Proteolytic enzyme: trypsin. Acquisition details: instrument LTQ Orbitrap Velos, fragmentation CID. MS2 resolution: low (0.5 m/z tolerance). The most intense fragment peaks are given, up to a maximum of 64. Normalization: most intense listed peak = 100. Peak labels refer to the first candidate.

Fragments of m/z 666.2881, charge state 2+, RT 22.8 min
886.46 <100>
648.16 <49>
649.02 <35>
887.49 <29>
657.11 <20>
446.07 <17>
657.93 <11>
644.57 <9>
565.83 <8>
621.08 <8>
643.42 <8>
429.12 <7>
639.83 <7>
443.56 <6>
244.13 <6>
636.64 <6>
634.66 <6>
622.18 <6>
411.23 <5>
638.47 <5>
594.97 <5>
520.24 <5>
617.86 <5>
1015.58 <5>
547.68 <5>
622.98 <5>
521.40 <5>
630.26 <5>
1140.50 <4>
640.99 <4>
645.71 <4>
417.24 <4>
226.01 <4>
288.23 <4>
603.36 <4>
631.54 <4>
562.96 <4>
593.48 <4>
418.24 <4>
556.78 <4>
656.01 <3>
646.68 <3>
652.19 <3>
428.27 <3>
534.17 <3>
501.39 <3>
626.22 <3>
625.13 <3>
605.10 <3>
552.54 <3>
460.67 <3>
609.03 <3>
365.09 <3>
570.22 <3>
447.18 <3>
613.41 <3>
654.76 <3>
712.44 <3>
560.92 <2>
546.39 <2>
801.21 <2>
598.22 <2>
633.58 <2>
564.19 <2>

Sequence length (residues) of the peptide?
11 amino acid residues.

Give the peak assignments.
288.23 [y2]; 417.24 [y3]; 546.39 [y4]; 886.46 [y7]; 1015.58 [y8]; 446.07 [b4]; 643.42 [y5-17]; 428.27 [b4-18]; 429.12 [b4-17]; 1140.50 [b10-17]; 657.11 [precursor-18^2+]; 447.18 [b4 13C]; 887.49 [y7 13C]

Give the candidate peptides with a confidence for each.
SDNEPENEEIR (confident)

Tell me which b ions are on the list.
b4.

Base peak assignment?
m/z 886.46 is y7: the last 7 residues (PENEEIR), charge 1+.

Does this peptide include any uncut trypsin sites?
No.

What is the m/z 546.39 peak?
m/z 546.39 is identified as y4, representing the last 4 residues (EEIR), charge 1+.